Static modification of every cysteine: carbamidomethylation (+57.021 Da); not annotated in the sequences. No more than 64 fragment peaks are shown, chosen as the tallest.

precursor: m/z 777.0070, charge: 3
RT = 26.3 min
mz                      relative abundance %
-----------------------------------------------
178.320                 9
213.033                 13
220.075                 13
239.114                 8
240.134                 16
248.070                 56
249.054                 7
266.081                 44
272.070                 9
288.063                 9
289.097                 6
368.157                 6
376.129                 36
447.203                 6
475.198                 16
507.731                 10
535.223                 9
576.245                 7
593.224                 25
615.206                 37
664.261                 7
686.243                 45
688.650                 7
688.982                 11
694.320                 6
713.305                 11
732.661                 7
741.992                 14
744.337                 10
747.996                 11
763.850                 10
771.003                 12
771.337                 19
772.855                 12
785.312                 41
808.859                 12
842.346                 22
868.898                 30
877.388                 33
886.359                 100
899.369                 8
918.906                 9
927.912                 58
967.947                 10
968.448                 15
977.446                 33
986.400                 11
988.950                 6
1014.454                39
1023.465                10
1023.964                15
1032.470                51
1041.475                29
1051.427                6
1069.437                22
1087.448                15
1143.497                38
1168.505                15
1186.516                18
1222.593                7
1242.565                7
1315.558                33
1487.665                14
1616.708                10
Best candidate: unknown
Observed mass: 2327.999 Da

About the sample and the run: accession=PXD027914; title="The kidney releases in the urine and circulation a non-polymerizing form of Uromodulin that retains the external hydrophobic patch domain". Sample origin: Homo sapiens. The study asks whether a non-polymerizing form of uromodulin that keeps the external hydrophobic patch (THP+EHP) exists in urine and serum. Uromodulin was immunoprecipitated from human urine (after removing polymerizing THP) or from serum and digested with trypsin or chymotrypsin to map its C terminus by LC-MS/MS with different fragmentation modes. Sample conditions: method: Orbitrap Fusion Lumos, chymotrypsin digest, EThcD. The proteins were cleaved with chymotrypsin. For these spectra the fragmentation method was HCD.